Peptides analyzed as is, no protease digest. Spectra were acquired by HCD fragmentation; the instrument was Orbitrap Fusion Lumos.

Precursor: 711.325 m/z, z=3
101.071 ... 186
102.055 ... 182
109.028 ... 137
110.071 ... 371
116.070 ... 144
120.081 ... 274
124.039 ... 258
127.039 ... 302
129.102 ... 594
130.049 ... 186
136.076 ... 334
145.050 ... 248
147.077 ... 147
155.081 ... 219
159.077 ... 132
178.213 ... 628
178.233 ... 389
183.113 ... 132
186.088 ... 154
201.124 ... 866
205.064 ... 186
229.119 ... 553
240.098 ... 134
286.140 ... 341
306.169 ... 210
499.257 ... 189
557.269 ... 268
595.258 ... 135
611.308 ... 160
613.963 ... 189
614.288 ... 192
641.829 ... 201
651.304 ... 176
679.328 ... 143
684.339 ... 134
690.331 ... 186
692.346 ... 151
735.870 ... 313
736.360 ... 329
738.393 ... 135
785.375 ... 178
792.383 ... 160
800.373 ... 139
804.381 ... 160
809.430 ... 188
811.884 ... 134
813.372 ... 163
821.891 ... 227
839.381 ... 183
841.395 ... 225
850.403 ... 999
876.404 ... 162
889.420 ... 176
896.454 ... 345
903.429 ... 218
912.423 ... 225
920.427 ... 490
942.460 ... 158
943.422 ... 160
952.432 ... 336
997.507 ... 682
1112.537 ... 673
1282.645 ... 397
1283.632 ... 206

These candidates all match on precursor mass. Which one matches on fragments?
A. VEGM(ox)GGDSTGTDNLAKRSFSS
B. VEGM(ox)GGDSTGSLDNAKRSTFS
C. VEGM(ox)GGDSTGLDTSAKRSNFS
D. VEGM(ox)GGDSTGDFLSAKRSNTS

VEGM(ox)GGDSTGLDTSAKRSNFS, candidate C. Looking at matched b and y ions, we get 9 for A, 9 for B, 15 for C and 9 for D.

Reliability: confident
Fragment annotation:
102.055: Imm-E
120.081: Imm-F
159.077: TG internal
201.124: a2
205.064: GM(ox) internal
229.119: b2
286.140: b3
499.257: y9++
641.829: y12++
692.346: y13++
735.870: y14++
738.393: y6
809.430: y7
813.372: y16-NH3++
821.891: y16++
841.395: y17-H2O++
850.403: y17++
896.454: y8
920.427: y19-CH4SO++
943.422: y19-H2O++
952.432: y19++
997.507: y9
1112.537: y10
1282.645: y12